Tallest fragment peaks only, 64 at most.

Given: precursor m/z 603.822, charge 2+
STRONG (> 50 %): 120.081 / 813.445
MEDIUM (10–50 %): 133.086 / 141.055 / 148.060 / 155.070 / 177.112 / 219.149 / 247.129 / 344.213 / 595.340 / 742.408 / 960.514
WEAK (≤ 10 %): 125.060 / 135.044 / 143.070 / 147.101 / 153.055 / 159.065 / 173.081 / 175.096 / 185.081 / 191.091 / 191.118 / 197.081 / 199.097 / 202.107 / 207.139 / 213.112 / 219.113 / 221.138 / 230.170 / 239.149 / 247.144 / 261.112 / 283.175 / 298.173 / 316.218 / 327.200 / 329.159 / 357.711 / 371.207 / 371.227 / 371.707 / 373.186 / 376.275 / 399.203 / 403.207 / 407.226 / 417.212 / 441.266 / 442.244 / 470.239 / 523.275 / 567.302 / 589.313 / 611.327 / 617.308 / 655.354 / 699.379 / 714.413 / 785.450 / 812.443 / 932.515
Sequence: (tmt)-NPPGFAFVE [very strong, 99%]
Modifications: a TMT 6/10/11-plex tag on the N-terminus | Chemical formula: C55[13C]4H84N11[15N]O15 | Share of listed intensity explained: 59% | Cleavages seen: 7 of 8 | Neutral mass: 1205.629 Da | Cleavage: one end was not made by the enzyme | Stretches of unproven order: P3-G4
Peaks accounted for: immonium F (120.08), y1 (148.06), internal FA-CO (191.12), internal FA (219.11), internal FV-CO (219.15), cleaved tag (230.17), y2 (247.13), internal FV (247.14), a1 (316.22), b1 (344.21), internal PGFA (373.19), internal PPGF (399.20), b2 (441.27), internal PPGFA (470.24), b4 (595.34), internal PPGFAF (617.31), a5 (714.41), b5 (742.41), a6 (785.45), b6 (813.45), a7 (932.52), b7 (960.51)

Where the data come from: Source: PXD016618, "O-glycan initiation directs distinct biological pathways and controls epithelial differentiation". The sample material stems from Homo sapiens. The peptides come from proteins digested with trypsin.